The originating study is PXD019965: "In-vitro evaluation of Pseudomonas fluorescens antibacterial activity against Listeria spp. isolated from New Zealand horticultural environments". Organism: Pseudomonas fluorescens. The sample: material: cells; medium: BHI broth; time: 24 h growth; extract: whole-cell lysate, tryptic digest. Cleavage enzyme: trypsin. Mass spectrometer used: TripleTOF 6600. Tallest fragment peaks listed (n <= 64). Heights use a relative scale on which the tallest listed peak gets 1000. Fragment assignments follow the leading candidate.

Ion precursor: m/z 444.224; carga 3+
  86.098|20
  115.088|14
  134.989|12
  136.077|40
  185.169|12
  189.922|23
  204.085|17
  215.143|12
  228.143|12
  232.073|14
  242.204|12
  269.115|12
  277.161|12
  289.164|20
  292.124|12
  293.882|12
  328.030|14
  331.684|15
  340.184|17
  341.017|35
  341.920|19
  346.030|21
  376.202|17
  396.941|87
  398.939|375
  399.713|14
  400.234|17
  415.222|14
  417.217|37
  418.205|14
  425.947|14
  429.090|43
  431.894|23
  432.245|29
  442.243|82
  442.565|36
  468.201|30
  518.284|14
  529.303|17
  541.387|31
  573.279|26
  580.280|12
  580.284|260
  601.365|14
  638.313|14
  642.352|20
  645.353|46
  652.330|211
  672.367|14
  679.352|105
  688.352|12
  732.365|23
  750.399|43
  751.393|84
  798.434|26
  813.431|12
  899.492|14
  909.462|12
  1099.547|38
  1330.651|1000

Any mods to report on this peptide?
No reportable modification.

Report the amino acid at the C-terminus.
That is arginine (R).

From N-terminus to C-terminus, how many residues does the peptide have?
It contains 11 residues.

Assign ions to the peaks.
289.164 y2 +NR; 417.217 y3 +Q; 580.284 y4 +Y; 679.352 y5 +V; 340.184 y5++; 750.399 y6 +A; 432.245 y7++ +I; 468.201 b4; 652.330 b6 +IA; 751.393 b7 +V; 376.202 b7++; 86.098 immonium L/I; 136.077 immonium Y

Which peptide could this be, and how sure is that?
1) MHQAIAVYQNR 0.90

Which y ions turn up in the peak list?
y2, y3, y4, y5, y6 and y7.

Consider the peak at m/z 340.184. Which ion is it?
m/z 340.184 is identified as y5++, representing the last 5 residues (VYQNR), charge 2+.

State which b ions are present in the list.
b4, b6 and b7.